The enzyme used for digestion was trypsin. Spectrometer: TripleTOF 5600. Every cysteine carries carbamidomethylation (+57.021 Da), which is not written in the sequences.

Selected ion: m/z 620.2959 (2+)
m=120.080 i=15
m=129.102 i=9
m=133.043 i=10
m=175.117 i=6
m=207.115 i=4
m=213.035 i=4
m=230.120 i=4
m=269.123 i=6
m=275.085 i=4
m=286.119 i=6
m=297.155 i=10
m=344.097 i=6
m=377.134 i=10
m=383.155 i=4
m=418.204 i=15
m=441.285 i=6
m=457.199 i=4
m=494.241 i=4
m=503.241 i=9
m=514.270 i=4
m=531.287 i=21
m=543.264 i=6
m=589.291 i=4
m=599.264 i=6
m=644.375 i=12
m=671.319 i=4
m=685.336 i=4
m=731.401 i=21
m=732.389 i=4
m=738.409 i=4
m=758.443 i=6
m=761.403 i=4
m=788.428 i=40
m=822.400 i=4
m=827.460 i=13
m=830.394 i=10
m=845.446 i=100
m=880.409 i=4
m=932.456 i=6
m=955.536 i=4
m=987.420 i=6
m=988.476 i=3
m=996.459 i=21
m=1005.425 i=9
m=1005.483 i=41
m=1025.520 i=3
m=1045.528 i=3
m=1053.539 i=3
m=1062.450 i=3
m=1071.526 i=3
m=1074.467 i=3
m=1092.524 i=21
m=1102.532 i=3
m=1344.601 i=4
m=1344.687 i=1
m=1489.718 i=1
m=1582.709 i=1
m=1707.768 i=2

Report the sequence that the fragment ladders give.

From precursor m/z 620.2959 and charge 2+, the neutral mass comes to 1238.577 Da.

Series: y; read from: C-terminus; start: water plus a proton (19.018):
y1 175.117: +156.099 = R
y3 418.204: +243.087 = possibly D + Q, or E + N, or G + W (order not shown)
y4 531.287: +113.083 = L/I
y5 644.375: +113.088 = L/I
y6 731.401: +87.026 = S
y7 788.428: +57.027 = G
y8 845.446: +57.018 = G
y9 1005.483: +160.037 = C(+57.02)
y10 1092.524: +87.041 = S
The last y ion falls 147.06 short of MH+, which corresponds to F

What the steps support is FSCGGSLL[243.087 Da]R; they leave the rest open. I and L are not distinguished.

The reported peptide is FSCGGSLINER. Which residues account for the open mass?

243.087 = NE (calculated 243.086)
Whole peptide: calculated 1238.571 Da, measured 1238.577.

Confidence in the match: almost certain
Ions assigned: Imm-F = 120.08, Imm-C(cam) = 133.04, y1 = 175.12, a2 = 207.12, b3-H2O = 377.13, y3 = 418.20, y9-H2O^2+ = 494.24, y9^2+ = 503.24, y4-NH3 = 514.27, y4 = 531.29, y5 = 644.38, y6 = 731.40, y7 = 788.43, y8 = 845.45, y9 = 1005.48, y10 = 1092.52